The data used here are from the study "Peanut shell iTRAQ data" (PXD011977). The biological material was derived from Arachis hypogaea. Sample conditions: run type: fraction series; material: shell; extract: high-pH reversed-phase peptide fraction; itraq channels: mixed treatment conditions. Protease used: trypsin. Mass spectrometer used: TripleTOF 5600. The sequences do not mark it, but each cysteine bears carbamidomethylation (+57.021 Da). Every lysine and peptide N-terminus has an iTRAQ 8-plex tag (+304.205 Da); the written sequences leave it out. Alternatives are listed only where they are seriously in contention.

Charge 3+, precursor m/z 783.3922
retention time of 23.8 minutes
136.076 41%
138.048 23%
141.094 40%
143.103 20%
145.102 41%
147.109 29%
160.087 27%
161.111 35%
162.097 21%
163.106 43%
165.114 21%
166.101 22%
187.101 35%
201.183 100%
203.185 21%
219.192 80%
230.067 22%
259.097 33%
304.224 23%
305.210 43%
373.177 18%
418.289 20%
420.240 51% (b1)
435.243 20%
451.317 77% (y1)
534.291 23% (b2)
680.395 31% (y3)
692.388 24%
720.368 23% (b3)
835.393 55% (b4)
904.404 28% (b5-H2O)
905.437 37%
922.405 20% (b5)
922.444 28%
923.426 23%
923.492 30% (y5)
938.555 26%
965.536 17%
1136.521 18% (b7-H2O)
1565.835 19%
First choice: DNWDSMTSLADQNDK
Assignment confidence: 90%
Mods: only the fixed ones
Chemical formula: C84[13C]14H154N26[15N]2O36S
Calculated mass: 2347.1212 Da
Precursor error: +14.3 ppm
Backbone bonds with an ion: 8 of 14
Residues the ladder does not order: M6-A10, D11-Q12, N13-D14